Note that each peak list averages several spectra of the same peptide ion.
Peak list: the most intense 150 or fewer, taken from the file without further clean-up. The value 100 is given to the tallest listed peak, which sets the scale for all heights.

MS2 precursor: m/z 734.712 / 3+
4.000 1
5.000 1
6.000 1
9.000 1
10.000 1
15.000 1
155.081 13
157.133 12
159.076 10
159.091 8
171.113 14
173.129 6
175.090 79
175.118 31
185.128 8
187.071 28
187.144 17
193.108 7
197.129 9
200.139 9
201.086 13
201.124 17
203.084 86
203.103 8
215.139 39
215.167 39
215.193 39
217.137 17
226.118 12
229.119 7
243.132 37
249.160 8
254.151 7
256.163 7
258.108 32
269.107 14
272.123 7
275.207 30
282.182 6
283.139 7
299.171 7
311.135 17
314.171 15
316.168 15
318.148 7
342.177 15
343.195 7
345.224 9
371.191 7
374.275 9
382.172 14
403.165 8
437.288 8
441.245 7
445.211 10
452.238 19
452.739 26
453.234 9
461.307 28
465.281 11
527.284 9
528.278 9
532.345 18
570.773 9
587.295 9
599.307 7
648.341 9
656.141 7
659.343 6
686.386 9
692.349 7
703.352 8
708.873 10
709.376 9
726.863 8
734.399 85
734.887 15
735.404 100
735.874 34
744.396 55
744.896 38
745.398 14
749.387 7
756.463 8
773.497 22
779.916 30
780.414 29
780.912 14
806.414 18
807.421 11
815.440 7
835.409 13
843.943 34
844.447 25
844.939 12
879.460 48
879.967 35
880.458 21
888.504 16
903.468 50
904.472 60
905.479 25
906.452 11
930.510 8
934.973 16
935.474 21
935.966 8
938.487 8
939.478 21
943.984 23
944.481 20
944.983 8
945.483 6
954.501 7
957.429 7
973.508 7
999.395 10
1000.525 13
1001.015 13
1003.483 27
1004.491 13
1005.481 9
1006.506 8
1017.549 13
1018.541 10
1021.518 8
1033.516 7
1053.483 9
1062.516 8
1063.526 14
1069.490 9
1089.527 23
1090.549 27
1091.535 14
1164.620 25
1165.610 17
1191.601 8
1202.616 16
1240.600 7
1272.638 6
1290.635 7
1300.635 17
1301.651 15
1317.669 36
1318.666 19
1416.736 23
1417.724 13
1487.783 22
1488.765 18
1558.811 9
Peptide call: AMIEAGAAAVH[+15.9949]FEDQLASVKK, 99%
Mods: oxidation on H11 | Cleavages seen: 17 of 20 | Order not shown by the fragments: A1-M2, Q15-L16
Ion assignments: 157.133 = int(LA-28), 159.076 = int(AS), 171.113 = int(AV), 175.090 = a2, 185.128 = int(LA), 201.086 = int(EA), 203.084 = b2, 215.139 = int(IE-28), 243.132 = int(IE), 258.108 = int(EAG), 275.207 = y2, 314.171 = int(IEA), 316.168 = b3, 371.191 = int(IEAG), 374.275 = y3, 445.211 = b4, 461.307 = y4, 532.345 = y5, 659.343 = y11^2, 708.873 = y12^2, 709.376 = y12^2+i, 744.396 = y13^2, 744.896 = y13^2+i, 745.398 = y13^2+2i, 756.463 = y7-17, 773.497 = y7, 779.916 = y14^2, 780.414 = y14^2+i, 780.912 = y14^2+2i, 806.414 = y15-18^2, 815.440 = y15^2, 843.943 = y16^2, 844.447 = y16^2+i, 844.939 = y16^2+2i, 879.460 = y17^2, 879.967 = y17^2+i, 880.458 = y17^2+2i, 888.504 = y8, 934.973 = y18-18^2, 935.474 = y18-17^2, 935.966 = y18-17^2+i, 943.984 = y18^2, 944.481 = y18^2+i, 944.983 = y18^2+2i, 945.483 = y18^2+3i, 1000.525 = y19^2, 1001.015 = y19^2+i, 1017.549 = y9, 1018.541 = y9+i, 1164.620 = y10, 1165.610 = y10+i, 1300.635 = y11-17, 1301.651 = y11-17+i, 1317.669 = y11, 1318.666 = y11+i, 1416.736 = y12, 1417.724 = y12+i, 1487.783 = y13, 1488.765 = y13+i, 1558.811 = y14

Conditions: The biological source of the sample is Escherichia coli. Peptides were fragmented with HCD.